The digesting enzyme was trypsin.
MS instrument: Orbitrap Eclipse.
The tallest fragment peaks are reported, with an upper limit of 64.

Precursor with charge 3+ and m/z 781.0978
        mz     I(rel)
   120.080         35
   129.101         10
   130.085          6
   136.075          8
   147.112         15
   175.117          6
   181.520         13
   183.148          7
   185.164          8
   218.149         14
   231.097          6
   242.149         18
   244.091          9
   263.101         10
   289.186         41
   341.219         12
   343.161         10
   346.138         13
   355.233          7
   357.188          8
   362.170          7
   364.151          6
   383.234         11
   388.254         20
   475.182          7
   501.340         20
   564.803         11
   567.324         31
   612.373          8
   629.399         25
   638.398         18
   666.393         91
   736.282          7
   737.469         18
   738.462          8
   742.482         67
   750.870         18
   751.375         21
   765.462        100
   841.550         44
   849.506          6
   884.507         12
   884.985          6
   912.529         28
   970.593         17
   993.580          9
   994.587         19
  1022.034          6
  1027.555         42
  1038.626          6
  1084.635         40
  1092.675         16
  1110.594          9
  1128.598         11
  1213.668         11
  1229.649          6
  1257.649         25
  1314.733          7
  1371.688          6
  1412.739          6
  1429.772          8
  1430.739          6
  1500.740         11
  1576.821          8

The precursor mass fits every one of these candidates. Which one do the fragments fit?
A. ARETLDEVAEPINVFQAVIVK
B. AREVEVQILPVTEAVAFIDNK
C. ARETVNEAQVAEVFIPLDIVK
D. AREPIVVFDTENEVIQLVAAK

AREPIVVFDTENEVIQLVAAK (D).

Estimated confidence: 99%
Labelled peaks: imm F 120.080; y1-18 129.101; y1-17 130.085; y1 147.112; y2 218.149; TE internal 231.097; IQ internal 242.149; EN internal 244.091; FD internal 263.101; y3 289.186; VIQ internal 341.219; NEV internal 343.161; FDT-18 internal 346.138; IQL internal 355.233; b3 357.188; VFD internal 362.170; FDT internal 364.151; b7^2 383.234; y4 388.254; y5 501.340; b10^2 564.803; b5 567.324; y6-17 612.373; y6 629.399; a6 638.398; b6 666.393; a7 737.469; y7 742.482; b13^2 750.870; b13^2 isotope 751.375; b7 765.462; y8 841.550; b8 912.529; y9 970.593; b9 1027.555; y10 1084.635; b10-18 1110.594; b10 1128.598; y11 1213.668; a11 1229.649; b11 1257.649; y12 1314.733; b12 1371.688; y13-17 1412.739; b13 1500.740; y14 1576.821